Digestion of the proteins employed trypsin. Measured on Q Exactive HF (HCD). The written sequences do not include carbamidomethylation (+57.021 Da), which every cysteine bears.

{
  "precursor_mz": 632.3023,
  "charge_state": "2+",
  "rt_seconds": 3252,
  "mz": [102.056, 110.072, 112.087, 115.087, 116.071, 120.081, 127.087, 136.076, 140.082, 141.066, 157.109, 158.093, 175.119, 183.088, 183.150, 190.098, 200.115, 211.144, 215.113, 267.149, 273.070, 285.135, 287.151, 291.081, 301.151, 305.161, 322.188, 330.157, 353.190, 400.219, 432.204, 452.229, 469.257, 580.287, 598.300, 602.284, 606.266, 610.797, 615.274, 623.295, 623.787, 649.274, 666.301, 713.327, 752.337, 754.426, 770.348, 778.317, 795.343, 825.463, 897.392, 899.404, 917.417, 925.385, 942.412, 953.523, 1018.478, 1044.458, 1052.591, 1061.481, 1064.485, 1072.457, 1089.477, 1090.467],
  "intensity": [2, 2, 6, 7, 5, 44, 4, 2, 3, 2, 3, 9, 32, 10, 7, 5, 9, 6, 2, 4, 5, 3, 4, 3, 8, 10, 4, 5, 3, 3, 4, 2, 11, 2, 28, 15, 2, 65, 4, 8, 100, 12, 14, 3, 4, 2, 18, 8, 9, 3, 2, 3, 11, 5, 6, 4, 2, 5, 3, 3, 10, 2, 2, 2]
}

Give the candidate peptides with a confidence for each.
[Carbamyl]-RFFGDEFFR, 85%

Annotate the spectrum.
y1	175.119
y2	322.188
y3	469.257
y4	598.300
y5	713.327
y6	770.348
y7	917.417
y8	1064.485
b1	200.115
b5	666.301
b6	795.343
b7	942.412
b8	1089.477
y1-H2O	157.109
y1-NH3	158.093
y2-NH3	305.161
y3-NH3	452.229
y4-H2O	580.287
y6-H2O	752.337
y7-H2O	899.404
b2-NH3	330.157
b5-NH3	649.274
b6-NH3	778.317
b7-NH3	925.385
b8-NH3	1072.457
a8	1061.481
prec-H2O++	623.295
prec-NH3++	623.787
imm E	102.056
imm R-NH3	112.087
imm F	120.081

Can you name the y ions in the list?
y1, y2, y3, y4, y5, y6, y7 and y8.

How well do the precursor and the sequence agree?
theoretical_mz=632.2989; error=+5.4 ppm.

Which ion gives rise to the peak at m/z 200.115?
The signal at m/z 200.115 corresponds to b1, namely the first residue (R), charge 1+.